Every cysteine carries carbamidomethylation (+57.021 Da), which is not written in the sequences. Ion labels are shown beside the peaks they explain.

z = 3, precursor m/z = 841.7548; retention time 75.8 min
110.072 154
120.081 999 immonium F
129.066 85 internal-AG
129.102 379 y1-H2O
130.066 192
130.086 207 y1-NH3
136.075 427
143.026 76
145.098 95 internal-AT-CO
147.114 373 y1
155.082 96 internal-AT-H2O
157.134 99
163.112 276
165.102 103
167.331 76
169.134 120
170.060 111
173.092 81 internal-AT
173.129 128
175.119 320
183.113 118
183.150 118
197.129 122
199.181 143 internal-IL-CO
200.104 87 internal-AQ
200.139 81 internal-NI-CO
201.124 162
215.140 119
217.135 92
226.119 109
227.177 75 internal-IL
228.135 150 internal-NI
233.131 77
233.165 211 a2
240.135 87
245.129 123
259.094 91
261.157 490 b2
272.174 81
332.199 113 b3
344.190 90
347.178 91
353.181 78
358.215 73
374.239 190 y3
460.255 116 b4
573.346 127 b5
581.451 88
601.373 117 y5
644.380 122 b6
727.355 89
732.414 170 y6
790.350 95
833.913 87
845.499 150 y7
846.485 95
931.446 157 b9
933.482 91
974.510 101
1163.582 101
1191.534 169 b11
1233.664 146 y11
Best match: LFAQLAGDDMEVSATELMNILNK, 99%
Elemental formula: C109H179N27O37S2 | Error: +1.2 ppm | Intensity explained: 54% | Bond coverage: 13 of 22 | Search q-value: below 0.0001 | Protein's organism: Oryctolagus cuniculus | Residues the ladder does not order: L1-F2, G7-D9, M10-E11, S13-E16, N19-I20, L21-N22

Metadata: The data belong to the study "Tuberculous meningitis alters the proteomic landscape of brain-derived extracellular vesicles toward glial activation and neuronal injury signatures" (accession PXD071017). Species sampled: Oryctolagus cuniculus. Conditions of this sample: material: brain-derived extracellular vesicles. The protease used was trypsin. Source instrument: Orbitrap Exploris 240.